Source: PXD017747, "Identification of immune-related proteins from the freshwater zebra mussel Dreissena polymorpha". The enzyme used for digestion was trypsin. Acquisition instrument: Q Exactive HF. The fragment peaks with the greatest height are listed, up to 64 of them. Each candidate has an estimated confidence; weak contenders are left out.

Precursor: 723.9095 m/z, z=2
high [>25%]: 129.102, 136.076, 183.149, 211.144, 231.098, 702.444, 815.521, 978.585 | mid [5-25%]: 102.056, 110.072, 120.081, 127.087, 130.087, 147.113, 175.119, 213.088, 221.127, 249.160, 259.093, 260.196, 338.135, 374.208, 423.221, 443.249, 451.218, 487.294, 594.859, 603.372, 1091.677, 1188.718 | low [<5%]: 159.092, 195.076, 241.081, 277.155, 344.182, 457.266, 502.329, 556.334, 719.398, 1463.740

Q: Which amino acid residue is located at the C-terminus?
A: Lysine, K.

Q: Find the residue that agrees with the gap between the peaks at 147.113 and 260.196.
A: The spacing of 113.083 matches leucine or isoleucine (L/I), whose residue mass is 113.084.

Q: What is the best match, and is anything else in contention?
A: EEPIYIVTELLK
Assignment confidence: 0.99

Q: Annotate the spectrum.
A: 102.06: a1; 129.10: y1-18; 130.09: y1-17; 136.08: imm(Y); 147.11: y1; 183.15: int. PI-28; 211.14: int. PI; 231.10: a2; 241.08: b2-18; 249.16: int. IY-28; 259.09: b2; 260.20: y2; 277.16: int. IY; 338.14: b3-18; 344.18: int. TEL; 374.21: int. PIY; 443.25: int. IVTE; 451.22: b4-18; 457.27: int. TELL; 487.29: int. PIYI; 502.33: y4; 594.86: y10^2; 603.37: y5; 702.44: y6; 815.52: y7; 978.59: y8; 1091.68: y9; 1188.72: y10

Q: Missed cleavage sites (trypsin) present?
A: The peptide contains none.